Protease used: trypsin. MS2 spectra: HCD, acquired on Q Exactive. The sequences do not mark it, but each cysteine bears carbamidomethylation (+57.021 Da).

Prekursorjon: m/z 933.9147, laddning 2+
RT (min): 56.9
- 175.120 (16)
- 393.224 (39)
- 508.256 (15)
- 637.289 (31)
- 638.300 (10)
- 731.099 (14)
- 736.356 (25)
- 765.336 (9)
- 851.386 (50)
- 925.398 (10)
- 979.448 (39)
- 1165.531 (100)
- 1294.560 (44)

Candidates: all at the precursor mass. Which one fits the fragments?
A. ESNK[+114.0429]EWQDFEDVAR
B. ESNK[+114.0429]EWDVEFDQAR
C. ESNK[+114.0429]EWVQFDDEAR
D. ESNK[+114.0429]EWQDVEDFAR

Result: D, ESNK[+114.0429]EWQDVEDFAR. How many b and y ions match? 6 for A, 4 for B, 4 for C and 9 for D.

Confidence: 0.99
Fragment ions:
  175.120 y1+
  393.224 y3+
  508.256 y4+
  637.289 y5+
  736.356 y6+
  851.386 y7+
  979.448 y8+
  1165.531 y9+
  1294.560 y10+
  925.398 parent-NH3++